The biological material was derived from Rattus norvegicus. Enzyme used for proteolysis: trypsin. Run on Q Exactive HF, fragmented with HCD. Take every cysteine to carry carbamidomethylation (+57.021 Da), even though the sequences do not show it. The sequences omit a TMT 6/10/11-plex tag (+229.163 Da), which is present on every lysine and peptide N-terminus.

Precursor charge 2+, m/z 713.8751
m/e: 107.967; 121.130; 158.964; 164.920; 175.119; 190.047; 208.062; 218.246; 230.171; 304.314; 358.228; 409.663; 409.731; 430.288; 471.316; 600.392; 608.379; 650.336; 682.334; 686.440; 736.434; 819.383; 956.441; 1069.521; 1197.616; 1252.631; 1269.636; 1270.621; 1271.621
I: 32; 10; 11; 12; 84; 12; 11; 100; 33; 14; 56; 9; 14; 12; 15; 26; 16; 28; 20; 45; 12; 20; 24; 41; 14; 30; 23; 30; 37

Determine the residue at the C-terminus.
That is arginine (R).

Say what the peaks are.
m/z 175.119: y1
m/z 819.383: y6
m/z 956.441: y7
m/z 1069.521: y8
m/z 358.228: b1
m/z 471.316: b2
m/z 608.379: b3
m/z 736.434: b4
m/z 1252.631: b8
m/z 230.171: intact tag

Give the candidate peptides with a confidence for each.
  QIHQQLCDR (prob. 0.99)

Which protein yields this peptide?
Tubulin-specific chaperone D (rCG_35584, A6HLP7), residues 634 to 642; the same sequence is also encoded elsewhere (other genes: 1).

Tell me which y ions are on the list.
y1, y6, y7 and y8.

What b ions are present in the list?
b1, b2, b3, b4 and b8.

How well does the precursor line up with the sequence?
m/z calculated: 713.8748. Resulting error: +0.5 ppm.